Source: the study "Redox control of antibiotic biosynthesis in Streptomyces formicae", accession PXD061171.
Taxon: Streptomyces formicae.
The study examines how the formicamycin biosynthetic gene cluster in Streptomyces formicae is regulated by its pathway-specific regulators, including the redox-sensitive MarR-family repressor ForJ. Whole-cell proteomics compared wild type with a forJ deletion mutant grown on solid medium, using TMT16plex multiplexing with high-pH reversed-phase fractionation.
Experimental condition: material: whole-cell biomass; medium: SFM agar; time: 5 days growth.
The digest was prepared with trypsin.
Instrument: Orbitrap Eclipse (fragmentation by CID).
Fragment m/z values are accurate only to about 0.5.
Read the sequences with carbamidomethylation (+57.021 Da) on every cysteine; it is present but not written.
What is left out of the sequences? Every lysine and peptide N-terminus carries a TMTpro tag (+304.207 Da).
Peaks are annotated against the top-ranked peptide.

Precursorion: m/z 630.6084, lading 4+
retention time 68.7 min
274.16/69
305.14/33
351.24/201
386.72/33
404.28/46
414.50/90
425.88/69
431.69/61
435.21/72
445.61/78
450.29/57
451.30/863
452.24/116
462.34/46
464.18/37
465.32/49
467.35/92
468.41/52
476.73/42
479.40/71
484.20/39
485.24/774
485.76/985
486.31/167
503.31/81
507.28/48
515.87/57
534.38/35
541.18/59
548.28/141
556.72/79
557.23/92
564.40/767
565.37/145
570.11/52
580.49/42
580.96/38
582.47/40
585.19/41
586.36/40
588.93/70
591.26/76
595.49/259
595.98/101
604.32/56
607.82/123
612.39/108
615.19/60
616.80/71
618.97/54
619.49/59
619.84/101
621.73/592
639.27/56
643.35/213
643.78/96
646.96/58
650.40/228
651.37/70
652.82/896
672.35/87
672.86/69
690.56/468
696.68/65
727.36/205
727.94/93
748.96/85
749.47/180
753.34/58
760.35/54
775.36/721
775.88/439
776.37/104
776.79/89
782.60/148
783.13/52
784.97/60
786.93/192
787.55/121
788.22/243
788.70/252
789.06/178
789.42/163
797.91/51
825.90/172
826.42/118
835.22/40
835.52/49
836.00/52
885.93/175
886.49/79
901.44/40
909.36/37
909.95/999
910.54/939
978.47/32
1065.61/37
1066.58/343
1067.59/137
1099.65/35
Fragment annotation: 451.30: y1+ +K; 564.40: y2+ +L; 351.24: y3++ +H; 621.73: y8++; 727.36: y10++ +PD; 784.97: y11++ +D; 835.52: y12++ +T; 885.93: y13++ +T; 404.28: b1+ +V; 503.31: b2+ +V; 650.40: b3+ +F; 749.47: b4+ +V; 1066.58: b7+ +TTD; 775.36: b11++; 825.90: b12++ +T; 909.95: b14++ +PA; 978.47: b15++ +H; 652.82: b15+++; 690.56: b16+++ +L; 612.39: y8-H2O++; 485.24: y10+++ or b2-H2O+; 452.24: y1+ isotope; 565.37: y2+ isotope; 651.37: b3+ isotope
Peptide call: VVFVTTDPDRDTPAHLK
Chance of being right: 99%
Precursor error: +0.2 ppm
Backbone bonds with an ion: 13 of 16
Taxon: Streptomyces formicae
Order taken from the database: P8-D9, R10-D11, P13-A14